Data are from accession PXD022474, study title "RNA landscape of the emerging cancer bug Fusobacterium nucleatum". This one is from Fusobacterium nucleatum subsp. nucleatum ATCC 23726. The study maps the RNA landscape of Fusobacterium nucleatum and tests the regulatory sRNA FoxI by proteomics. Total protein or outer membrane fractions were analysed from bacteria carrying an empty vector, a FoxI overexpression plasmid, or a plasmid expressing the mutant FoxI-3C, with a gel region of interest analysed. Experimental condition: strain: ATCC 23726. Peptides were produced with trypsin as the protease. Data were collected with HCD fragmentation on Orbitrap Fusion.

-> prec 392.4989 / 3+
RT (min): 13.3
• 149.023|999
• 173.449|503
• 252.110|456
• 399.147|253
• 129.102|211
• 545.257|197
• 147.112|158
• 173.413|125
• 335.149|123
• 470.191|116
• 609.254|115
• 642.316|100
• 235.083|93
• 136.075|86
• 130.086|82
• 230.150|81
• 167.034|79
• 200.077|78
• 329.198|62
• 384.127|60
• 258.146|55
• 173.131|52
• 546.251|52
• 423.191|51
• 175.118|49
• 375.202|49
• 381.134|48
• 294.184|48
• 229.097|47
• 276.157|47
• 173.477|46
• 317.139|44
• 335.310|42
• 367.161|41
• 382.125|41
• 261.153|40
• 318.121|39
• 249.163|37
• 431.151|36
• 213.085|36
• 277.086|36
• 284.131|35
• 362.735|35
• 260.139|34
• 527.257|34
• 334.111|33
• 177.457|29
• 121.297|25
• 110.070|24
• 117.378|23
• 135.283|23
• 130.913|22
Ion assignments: 147.112: y1 +K, 276.157: y2 +E, 423.191: y3 +M(ox), 609.254: y5 +GE, 252.110: b2 +NH, 399.147: b3 +M(ox), 200.077: b3(2+), 470.191: b4 +A, 129.102: y1-H2O, 130.086: y1-NH3, 258.146: y2-H2O, 545.257: y5-CH4SO, 642.316: y6-CH4SO, 235.083: b2-NH3, 335.149: b3-CH4SO, 381.134: b3-H2O, 382.125: b3-NH3, 334.111: int(GEM(ox)), 110.070: imm H
Best candidate: NHM(ox)APGEM(ox)EK
Probability: 0.99
Elemental formula: C46H74N14O18S2
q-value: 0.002
Protein match: Pyridine nucleotide-disulfide oxidoreductase (HMPREF0397_0780, D5RC45)
Position in protein: 387-396
Taxon: Fusobacterium nucleatum
Measured neutral mass: 1174.475 Da
Stretches of unproven order: N1-H2, G6-E7